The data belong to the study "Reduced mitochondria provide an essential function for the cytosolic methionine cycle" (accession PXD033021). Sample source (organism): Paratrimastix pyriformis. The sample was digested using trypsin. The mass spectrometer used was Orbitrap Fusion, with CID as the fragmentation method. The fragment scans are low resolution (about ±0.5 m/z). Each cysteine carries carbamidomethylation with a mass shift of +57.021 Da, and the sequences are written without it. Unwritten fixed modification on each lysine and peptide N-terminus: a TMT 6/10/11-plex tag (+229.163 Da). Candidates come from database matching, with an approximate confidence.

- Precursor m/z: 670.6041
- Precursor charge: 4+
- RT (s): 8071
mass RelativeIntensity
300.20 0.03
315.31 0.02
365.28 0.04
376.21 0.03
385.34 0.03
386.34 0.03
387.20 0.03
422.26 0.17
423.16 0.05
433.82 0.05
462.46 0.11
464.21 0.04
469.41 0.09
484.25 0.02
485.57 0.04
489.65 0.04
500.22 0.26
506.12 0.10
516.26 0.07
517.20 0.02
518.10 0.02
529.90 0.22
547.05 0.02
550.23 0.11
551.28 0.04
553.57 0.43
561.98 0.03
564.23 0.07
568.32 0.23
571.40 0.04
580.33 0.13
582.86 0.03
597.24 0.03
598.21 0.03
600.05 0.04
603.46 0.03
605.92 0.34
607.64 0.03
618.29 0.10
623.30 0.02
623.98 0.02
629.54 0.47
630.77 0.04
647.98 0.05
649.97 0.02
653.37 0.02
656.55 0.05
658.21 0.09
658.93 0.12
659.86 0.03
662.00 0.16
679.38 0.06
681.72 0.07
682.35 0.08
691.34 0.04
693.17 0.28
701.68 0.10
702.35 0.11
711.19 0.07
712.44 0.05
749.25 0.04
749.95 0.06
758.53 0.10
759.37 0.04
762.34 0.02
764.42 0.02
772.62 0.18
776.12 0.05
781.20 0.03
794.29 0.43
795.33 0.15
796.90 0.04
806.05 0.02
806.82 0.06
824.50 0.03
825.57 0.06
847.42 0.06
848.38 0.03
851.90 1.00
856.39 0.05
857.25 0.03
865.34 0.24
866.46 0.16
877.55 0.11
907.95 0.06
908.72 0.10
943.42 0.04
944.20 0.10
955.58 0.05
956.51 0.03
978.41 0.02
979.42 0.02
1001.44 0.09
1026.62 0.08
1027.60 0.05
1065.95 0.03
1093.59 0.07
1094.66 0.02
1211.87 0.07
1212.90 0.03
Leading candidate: LALSHDAPAPLSLADLADEQGW(kyn)R
Confidence in the match: 85%
Alternatives: none of these (prob. 15%)
PTMs: oxidation to kynurenine on W22; Monoisotopic mass: 2678.3867 Da; Mass error: +0.2 ppm; Matched intensity: 35%; Cleavages seen: 11 of 22; Source protein: Ubiquitinconjugating enzyme subfamily protein (PAPYR_6789, A0ABQ8UK41); Order not fixed by the main ion series: L1-A7, P8-A9, P10-L11, A14-D15, G21-R23
Peak labels:
| m/z | ion |
|---|---|
| 422.26 | y3 |
| 550.23 | y4 |
| 679.38 | y5 |
| 794.29 | y6 |
| 865.34 | y7 |
| 978.41 | y8 |
| 469.41 | b7++ |
| 553.57 | b9++ |
| 658.21 | b11++ |
| 702.35 | b12++ |
| 758.53 | b13++ |
| 851.90 | b15++ |
| 1001.44 | b18++ |
| 423.16 | y3 isotope |
| 551.28 | y4 isotope |
| 795.33 | y6 isotope |